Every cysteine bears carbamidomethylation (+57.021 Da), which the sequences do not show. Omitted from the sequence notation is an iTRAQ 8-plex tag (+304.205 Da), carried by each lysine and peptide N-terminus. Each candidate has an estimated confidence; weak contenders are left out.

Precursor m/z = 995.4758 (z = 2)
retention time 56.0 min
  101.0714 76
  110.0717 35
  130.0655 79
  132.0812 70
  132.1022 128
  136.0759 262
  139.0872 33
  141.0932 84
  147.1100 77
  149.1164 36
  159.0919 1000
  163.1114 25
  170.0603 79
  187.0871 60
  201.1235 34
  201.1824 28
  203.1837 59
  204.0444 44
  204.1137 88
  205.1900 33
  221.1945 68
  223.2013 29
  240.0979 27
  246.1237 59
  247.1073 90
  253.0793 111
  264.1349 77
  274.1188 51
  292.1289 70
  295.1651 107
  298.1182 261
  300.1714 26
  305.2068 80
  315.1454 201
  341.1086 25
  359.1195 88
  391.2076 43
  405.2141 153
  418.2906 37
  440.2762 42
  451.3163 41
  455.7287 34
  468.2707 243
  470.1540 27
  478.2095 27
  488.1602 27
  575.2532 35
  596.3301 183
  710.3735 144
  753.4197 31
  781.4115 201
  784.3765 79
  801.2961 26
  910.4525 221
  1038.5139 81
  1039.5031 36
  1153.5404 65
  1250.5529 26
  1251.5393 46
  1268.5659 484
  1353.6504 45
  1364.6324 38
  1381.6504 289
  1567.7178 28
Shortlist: {"YQNAEQDDLWQYL": "99%"}
Elemental formula: C83[13C]7H128N21[15N]O29; Explained intensity: 69%; Backbone bonds with an ion: 12 of 12; Taxon: Penaeus vannamei; Measured neutral mass: 1988.937 Da; Specificity: one end was not made by the enzyme
Matched peaks: 101.0714 [Q immonium] | 132.1022 [y1] | 136.0759 [Y immonium] | 159.0919 [W immonium] | 264.1349 [int(QY-CO)] | 292.1289 [int(QY)] | 295.1651 [y2] | 300.1714 [int(LW)] | 315.1454 [int(WQ)] | 359.1195 [int(QDD)] | 405.2141 [y3-H2O] | 440.2762 [a1] | 468.2707 [b1] | 478.2095 [int(WQY)] | 488.1602 [int(EQDD)] | 596.3301 [b2] | 710.3735 [b3] | 753.4197 [a4] | 781.4115 [b4] | 910.4525 [b5] | 1038.5139 [b6] | 1153.5404 [b7] | 1250.5529 [b8-H2O] | 1251.5393 [b8-NH3] | 1268.5659 [b8] | 1353.6504 [a9] | 1364.6324 [b9-NH3] | 1381.6504 [b9] | 1567.7178 [b10]

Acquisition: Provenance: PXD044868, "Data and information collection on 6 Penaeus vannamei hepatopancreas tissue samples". Species: Penaeus vannamei. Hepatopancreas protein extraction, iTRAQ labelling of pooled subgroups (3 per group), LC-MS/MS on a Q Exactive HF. Sample conditions: material: hepatopancreas; treatment: white spot syndrome virus infection; time: 12 h post infection. Cleaved with trypsin. MS used: Q Exactive HF.